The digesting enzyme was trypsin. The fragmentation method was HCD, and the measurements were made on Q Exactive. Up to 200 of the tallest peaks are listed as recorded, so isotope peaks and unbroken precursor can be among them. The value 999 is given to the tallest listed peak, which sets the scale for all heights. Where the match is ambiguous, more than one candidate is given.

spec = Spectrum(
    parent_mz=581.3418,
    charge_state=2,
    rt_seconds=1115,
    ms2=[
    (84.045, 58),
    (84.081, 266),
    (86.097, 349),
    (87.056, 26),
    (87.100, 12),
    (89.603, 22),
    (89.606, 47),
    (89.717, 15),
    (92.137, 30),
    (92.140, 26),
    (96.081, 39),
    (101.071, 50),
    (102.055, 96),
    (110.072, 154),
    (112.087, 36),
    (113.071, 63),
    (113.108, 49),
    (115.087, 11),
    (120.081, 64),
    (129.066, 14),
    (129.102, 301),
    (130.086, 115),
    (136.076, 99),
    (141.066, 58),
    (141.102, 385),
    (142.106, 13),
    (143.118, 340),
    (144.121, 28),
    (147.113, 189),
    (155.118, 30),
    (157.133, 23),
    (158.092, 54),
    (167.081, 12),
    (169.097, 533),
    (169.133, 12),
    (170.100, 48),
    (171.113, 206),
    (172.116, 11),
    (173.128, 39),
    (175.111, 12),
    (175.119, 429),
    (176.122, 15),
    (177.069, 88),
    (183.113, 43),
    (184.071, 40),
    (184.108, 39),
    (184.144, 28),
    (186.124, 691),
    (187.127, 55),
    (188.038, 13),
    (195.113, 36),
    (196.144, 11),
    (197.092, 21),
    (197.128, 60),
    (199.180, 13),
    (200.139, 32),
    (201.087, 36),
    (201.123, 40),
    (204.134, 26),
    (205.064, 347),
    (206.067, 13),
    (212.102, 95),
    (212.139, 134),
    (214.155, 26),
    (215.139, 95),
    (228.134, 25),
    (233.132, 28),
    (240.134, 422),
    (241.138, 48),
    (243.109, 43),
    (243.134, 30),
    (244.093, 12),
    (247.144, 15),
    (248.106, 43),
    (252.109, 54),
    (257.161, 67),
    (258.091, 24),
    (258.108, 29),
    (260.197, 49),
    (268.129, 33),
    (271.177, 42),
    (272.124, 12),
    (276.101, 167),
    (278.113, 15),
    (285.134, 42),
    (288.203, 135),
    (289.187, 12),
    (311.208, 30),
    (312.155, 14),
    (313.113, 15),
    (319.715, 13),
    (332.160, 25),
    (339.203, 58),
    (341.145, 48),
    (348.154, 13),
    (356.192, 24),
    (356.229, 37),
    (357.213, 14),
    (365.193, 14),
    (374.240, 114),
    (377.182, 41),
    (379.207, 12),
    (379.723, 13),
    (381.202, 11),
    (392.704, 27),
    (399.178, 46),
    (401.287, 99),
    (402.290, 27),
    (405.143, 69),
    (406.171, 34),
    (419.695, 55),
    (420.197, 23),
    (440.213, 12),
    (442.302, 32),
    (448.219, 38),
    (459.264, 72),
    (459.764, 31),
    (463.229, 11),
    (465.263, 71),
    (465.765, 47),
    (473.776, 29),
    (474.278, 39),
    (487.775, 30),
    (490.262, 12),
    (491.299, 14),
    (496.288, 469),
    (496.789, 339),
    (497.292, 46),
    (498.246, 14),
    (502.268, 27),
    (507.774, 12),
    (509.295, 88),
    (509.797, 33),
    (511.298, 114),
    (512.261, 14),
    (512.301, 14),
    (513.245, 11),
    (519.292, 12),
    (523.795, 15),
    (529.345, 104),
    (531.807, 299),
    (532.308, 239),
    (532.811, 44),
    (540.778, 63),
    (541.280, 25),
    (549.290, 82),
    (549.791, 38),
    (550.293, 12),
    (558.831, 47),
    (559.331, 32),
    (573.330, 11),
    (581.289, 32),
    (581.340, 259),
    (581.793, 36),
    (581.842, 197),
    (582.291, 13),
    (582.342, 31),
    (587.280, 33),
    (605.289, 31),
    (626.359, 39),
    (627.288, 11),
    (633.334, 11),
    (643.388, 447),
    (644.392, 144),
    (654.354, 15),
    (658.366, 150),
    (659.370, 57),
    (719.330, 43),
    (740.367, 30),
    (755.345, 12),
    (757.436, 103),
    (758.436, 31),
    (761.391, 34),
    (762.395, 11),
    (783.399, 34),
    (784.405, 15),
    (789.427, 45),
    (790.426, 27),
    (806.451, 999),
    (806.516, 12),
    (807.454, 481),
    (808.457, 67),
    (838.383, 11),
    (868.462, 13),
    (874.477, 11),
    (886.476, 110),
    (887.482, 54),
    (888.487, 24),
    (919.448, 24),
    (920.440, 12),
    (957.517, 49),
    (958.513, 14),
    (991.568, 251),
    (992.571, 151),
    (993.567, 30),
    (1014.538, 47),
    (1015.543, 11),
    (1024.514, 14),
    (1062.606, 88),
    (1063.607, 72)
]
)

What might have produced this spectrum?
VAK[+57.0215]YNQLLR, probability 0.90

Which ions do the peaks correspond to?
y1 +R (175.119), y2 +L (288.203), y3 +L (401.287), y4 +Q (529.345), y5 +N (643.388), y6 +Y (806.451), y7 +K[+57.0215] (991.568), y7++ (496.288), y8 +A (1062.606), y8++ (531.807), b2 +VA (171.113), b3 +K[+57.0215] (356.229), b4 +Y (519.292), b5 +N (633.334), b6 +Q (761.391), b6++ (381.202), b7 +L (874.477), y1-NH3 (158.092), y2-NH3 (271.177), y5-NH3 (626.359), y6-NH3 (789.427), y7-NH3++ (487.775), b3-NH3 (339.203), b4-NH3 (502.268), a2 (143.118), a4 (491.299), prec++ (581.340), int(NQL) (356.192), int(YNQ) (406.171), int(K[+57.0215]YN) (463.229), imm. Q-NH3 (84.045), imm. L/I (86.097), imm. N (87.056), imm. Q (101.071), imm. R-NH3 (112.087), imm. Y (136.076), imm. L/I isotope (87.100), a2 isotope (144.121), b2 isotope (172.116), y1 isotope (176.122), y3 isotope (402.290), y7++ isotope (496.789), y7++ 2nd isotope (497.292), y8++ isotope (532.308), y8++ 2nd isotope (532.811), prec++ isotope (581.842), prec++ 2nd isotope (582.342), y5 isotope (644.392), b6 isotope (762.395), y6-NH3 isotope (790.426), y6 isotope (807.454), y6 2nd isotope (808.457), y7 isotope (992.571), y7 2nd isotope (993.567), y8 isotope (1063.607)

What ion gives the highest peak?
m/z: 806.451 | Ion: y6 | Description: the last 6 residues (YNQLLR), charge 1+

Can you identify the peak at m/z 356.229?
Peak m/z 356.229 -> b3: the first 3 residues (VAK), charge 1+.

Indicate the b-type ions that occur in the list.
b2, b3, b4, b5, b6 and b7.